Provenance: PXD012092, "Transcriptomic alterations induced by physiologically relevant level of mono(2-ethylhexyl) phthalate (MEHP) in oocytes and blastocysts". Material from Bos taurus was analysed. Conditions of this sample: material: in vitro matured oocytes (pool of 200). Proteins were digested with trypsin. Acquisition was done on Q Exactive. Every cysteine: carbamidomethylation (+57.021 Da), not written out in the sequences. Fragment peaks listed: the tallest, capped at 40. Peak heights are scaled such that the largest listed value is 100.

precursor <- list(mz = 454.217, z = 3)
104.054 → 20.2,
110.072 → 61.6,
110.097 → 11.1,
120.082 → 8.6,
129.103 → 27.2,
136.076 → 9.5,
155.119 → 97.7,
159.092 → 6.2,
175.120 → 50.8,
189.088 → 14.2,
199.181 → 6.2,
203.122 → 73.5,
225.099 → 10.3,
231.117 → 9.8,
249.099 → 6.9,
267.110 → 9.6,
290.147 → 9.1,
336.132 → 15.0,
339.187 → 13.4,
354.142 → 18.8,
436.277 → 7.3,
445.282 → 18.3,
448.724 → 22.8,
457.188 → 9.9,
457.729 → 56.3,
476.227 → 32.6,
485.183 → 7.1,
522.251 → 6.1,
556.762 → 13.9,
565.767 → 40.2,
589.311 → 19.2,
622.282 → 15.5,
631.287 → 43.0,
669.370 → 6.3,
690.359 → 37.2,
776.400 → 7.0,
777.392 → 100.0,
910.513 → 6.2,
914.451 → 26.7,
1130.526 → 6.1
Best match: VMSEHSTLWDR (confident)
Modifications: none
Formula: C58H89N17O19S
Intensity explained: 76%
Bonds covered: 10 of 10
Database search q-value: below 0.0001
Neutral mass: 1359.629 Da
Fragment ions:
104.054 → 20.2 <imm M>,
110.072 → 61.6 <imm H>,
110.097 → 11.1 <none>,
120.082 → 8.6 <none>,
129.103 → 27.2 <none>,
136.076 → 9.5 <none>,
155.119 → 97.7 <none>,
159.092 → 6.2 <imm W>,
175.120 → 50.8 <y1+>,
189.088 → 14.2 <int. ST>,
199.181 → 6.2 <none>,
203.122 → 73.5 <a2+>,
225.099 → 10.3 <int. HS>,
231.117 → 9.8 <b2+>,
249.099 → 6.9 <int. EH-H2O>,
267.110 → 9.6 <int. EH>,
290.147 → 9.1 <y2+>,
336.132 → 15.0 <int. SEH-H2O>,
339.187 → 13.4 <none>,
354.142 → 18.8 <int. SEH>,
436.277 → 7.3 <none>,
445.282 → 18.3 <none>,
448.724 → 22.8 <y7-H2O++>,
457.188 → 9.9 <none>,
457.729 → 56.3 <y7++>,
476.227 → 32.6 <y3+>,
485.183 → 7.1 <int. MSEH>,
522.251 → 6.1 <y8++>,
556.762 → 13.9 <y9-H2O++>,
565.767 → 40.2 <y9++>,
589.311 → 19.2 <y4+>,
622.282 → 15.5 <y10-H2O++>,
631.287 → 43.0 <y10++>,
669.370 → 6.3 <none>,
690.359 → 37.2 <y5+>,
776.400 → 7.0 <none>,
777.392 → 100.0 <y6+>,
910.513 → 6.2 <none>,
914.451 → 26.7 <y7+>,
1130.526 → 6.1 <y9+>